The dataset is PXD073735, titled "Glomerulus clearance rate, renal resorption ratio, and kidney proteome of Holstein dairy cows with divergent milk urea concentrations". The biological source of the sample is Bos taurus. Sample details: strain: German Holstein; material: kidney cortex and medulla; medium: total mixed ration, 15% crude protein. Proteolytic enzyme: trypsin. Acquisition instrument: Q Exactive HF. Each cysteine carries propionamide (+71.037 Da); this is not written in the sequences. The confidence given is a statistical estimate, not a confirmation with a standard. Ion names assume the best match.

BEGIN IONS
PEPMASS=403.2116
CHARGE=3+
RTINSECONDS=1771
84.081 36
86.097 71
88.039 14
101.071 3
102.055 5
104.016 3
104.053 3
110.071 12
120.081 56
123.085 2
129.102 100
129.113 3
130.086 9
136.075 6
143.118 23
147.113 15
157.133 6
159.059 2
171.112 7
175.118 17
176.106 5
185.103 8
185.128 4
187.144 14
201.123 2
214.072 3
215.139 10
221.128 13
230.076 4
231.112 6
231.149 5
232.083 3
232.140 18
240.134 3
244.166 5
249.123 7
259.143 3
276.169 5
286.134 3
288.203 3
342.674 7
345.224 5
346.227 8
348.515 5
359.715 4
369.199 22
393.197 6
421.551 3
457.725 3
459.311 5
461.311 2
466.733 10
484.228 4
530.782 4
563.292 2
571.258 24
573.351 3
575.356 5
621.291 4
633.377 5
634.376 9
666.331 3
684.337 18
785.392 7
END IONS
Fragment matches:
y1 +R: 175.118
y2 +G: 232.140
y3 +H: 369.199
y3^2: 185.103
y4 +D: 484.228
y5 +S: 571.258
y5^2: 286.134
y6 +I: 684.337
y6^2: 342.674
y7 +T: 785.392
y7^2: 393.197
y8^2 +F: 466.733
y9^2 +K: 530.782
b2 +FK: 276.169
y6-H2O: 666.331
y8-H2O^2: 457.725
b2-NH3: 259.143
internal TI-CO: 187.144
internal IS: 201.123
internal TI: 215.139
internal FT-CO: 221.128
internal FT-H2O: 231.112
internal FT: 249.123
immonium K-NH3: 84.081
immonium L/I: 86.097
immonium D: 88.039
immonium H: 110.071
immonium F: 120.081
immonium R: 129.113
Suggested sequence: FKFTISDHGR, confident
PTMs: none
Formula: C55H82N16O15
Calculated monoisotopic mass: 1206.6146 Da
Share of listed intensity explained: 60%
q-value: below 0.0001
Organism: Bos taurus
Order not shown by the fragments: none